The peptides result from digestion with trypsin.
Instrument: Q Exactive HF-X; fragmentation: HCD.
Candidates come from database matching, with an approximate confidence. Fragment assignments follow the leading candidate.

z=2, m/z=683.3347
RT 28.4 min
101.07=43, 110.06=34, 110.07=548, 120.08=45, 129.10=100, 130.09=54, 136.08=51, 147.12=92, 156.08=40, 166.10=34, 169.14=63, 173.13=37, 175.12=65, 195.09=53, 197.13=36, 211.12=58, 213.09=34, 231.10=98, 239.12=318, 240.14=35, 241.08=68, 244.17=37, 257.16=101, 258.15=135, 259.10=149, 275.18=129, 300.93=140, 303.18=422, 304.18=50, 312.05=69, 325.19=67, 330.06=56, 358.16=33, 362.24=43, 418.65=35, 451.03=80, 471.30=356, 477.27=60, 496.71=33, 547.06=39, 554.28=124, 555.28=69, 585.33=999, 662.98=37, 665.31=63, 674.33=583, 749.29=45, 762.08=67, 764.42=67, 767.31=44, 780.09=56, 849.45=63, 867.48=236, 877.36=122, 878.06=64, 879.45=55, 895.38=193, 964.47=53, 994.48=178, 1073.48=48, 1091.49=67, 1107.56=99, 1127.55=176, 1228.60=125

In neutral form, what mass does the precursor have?
It is 1364.655 Da, since (m/z − 1.00728) × 2 gives that value.

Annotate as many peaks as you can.
y(1) +K	147.12
y(3) +SK	362.24
y(4) +D	477.27
y(7) +SSI	764.42
y(8) +D	879.45
y(9) +D	994.48
y(10) +I	1107.56
y(10)++	554.28
b(2) +EE	259.10
y(1)-H2O	129.10
y(1)-NH3	130.09
b(2)-H2O	241.08
a(2)	231.10
parent-H2O++	674.33

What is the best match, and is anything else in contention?
EEIDDSSIDSKK
Reliability: 99%

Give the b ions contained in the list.
b2.

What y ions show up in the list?
y1, y3, y4, y7, y8, y9 and y10.